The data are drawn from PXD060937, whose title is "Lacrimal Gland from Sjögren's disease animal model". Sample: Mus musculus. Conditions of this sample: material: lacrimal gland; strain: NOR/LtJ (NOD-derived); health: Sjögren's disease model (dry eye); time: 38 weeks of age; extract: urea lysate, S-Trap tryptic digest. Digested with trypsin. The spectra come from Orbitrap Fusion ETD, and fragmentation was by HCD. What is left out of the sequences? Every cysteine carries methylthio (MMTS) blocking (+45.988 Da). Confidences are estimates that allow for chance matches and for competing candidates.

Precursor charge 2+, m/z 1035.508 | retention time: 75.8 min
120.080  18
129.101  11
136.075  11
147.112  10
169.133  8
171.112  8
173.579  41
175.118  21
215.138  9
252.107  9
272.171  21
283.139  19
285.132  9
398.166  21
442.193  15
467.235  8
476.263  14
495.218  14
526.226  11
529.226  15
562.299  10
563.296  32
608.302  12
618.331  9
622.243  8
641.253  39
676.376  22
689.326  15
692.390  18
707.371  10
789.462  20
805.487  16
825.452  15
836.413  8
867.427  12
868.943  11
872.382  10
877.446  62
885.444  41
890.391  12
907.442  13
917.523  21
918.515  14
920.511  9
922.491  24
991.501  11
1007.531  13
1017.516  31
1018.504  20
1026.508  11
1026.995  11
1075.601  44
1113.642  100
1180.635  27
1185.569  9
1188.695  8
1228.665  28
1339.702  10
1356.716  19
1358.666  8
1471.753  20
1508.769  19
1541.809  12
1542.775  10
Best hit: GEEPGQDQDPVQLLSGFPR isolated at M+1 (good, 90%)
PTMs: none
Monoisotopic mass: 2067.9861 Da
Backbone bonds with an ion: 12 of 18
Precursor neutral mass: 2069.001 Da (M+1 peak)
Assigned peaks: {"y10": 1113.642, "y16^2": 877.446, "internal PGQDQD": 641.253, "y5": 563.296, "y11": 1228.665, "y6": 676.376, "y8": 917.523, "y2": 272.171, "internal PGQD": 398.166, "y1": 175.118, "y7": 789.462, "y13": 1471.753, "internal PGQ": 283.139, "y12": 1356.716, "immonium F": 120.080, "y4": 476.263, "internal PGQDQ": 526.226, "y16-17^2": 868.943, "y12-17": 1339.702}